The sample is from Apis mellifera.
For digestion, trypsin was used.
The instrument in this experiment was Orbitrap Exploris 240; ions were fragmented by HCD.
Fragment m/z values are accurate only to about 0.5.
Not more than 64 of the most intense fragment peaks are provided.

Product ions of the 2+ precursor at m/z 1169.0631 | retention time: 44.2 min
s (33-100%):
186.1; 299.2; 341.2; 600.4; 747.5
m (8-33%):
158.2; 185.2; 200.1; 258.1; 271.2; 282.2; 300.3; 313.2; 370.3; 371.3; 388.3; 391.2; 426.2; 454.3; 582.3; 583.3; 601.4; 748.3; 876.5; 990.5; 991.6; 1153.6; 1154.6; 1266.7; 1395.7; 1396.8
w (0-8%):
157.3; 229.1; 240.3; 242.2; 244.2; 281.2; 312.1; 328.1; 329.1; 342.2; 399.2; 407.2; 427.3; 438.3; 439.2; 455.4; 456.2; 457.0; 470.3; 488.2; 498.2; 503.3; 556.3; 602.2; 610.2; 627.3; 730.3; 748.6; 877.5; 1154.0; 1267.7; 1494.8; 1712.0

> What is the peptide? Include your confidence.
* NALAQESEVELYNEFPDQIK (99%)

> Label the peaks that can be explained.
a2 = 158.2, b2 = 186.1, y2-H2O = 242.2, a3 = 271.2, b3-H2O = 281.2, b3-NH3 = 282.2, b3 = 299.2, b4 = 370.3, y3 = 388.3, a5 = 470.3, b5 = 498.2, y4 = 503.3, y5 = 600.4, y5 M+1 = 601.4, b6-NH3 = 610.2, b6 = 627.3, y6 = 747.5, y6 M+1 = 748.3, y7 = 876.5, y7 M+1 = 877.5, y8 = 990.5, y8 M+1 = 991.6, y9 = 1153.6, y10 = 1266.7, y10 M+1 = 1267.7, y11 = 1395.7, y11 M+1 = 1396.8, y12 = 1494.8

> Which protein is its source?
Ras-related protein Rab-7a (LOC724873, A0A7M7LKD3), residues 172 to 191.

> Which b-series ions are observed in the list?
b2, b3, b4, b5 and b6.

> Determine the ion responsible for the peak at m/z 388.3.
Ion y3 is the peak at m/z 388.3: the last 3 residues (QIK), charge 1+.

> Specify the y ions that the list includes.
y3, y4, y5, y6, y7, y8, y9, y10, y11 and y12.